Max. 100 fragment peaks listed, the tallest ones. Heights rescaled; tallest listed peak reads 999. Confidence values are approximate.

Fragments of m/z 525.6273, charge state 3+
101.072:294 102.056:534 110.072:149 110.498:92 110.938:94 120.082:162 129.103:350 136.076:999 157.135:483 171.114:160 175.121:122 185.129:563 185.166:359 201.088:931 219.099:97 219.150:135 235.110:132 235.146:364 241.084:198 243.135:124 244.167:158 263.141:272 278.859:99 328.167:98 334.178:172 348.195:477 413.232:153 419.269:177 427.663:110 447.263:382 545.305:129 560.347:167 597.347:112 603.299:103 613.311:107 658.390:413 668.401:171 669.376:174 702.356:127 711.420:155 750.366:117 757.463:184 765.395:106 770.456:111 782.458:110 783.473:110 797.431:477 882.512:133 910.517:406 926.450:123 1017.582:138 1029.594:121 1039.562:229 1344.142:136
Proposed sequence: LAYVLEAIRQAQEA
Match confidence: confident, 99%
Modifications: none
Chemical formula: C70H115N19O22
Monoisotopic mass: 1573.8464 Da
Bond coverage: 6 of 13
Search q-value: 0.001
From protein: Large ribosomal subunit protein uL10 (rplJ, A0A8S0WWA0)
Protein positions: 159-172
Measured neutral mass: 1573.860 Da
Order not fixed by the main ion series: L1-A2, E6-I8, R9-Q12, E13-A14
Matched peaks: 101.07: Q immonium; 102.06: E immonium; 136.08: Y immonium; 157.14: a2; 185.13: b2; 201.09: y2-H2O; 219.10: y2; 334.18: internal-AYV; 348.20: b3; 419.27: a4; 447.26: b4; 560.35: b5; 702.36: y6; 797.43: y7-H2O

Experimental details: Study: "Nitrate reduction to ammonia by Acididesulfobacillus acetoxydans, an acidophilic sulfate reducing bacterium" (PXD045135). organism=Acididesulfobacillus acetoxydans. Conditions of this sample: strain: DSM 29876; material: cells; medium: anoxic basal medium with glycerol and yeast extract; time: mid-exponential phase; treatment: sulfate as electron acceptor (20 mM sulfate). The peptides come from proteins digested with trypsin. Run on Orbitrap Exploris 480, fragmented with HCD.